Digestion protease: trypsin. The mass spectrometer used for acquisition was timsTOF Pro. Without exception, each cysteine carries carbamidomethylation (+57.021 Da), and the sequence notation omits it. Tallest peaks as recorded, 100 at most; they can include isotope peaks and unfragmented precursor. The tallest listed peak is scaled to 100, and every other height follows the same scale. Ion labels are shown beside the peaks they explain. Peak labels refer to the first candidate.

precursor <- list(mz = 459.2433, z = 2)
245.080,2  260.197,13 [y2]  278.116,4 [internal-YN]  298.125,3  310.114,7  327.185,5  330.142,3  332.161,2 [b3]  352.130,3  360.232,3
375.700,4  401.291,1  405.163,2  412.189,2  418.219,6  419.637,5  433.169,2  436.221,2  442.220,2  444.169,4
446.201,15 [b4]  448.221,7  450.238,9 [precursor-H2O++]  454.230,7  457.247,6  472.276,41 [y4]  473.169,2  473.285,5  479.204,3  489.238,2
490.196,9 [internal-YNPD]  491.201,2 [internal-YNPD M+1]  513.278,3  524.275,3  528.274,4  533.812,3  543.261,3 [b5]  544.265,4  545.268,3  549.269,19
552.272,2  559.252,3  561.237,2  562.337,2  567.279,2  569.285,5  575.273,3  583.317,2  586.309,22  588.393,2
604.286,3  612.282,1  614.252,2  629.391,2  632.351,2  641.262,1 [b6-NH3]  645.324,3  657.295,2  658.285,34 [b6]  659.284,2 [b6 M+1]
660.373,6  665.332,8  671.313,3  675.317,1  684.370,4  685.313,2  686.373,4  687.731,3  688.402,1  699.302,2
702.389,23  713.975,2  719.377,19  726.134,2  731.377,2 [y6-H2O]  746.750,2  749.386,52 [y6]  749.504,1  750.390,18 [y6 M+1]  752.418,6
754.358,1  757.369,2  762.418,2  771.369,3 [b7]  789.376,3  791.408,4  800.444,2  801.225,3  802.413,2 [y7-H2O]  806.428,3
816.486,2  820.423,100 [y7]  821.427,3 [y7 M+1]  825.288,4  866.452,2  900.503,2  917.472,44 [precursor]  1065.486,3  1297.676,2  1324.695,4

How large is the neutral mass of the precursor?
With 1.00728 as the proton mass, (m/z − 1.00728) × 2 = 916.472 Da.

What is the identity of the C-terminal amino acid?
Lysine, written K.

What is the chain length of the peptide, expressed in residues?
Number of residues: 8.

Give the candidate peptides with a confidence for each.
PAYNPDLK
Certainty: 0.99

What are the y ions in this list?
y2, y4, y6 and y7.

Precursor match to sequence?
Since the calculated m/z is 459.2400, the error works out to +7.2 ppm.

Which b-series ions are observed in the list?
b3, b4, b5, b6 and b7.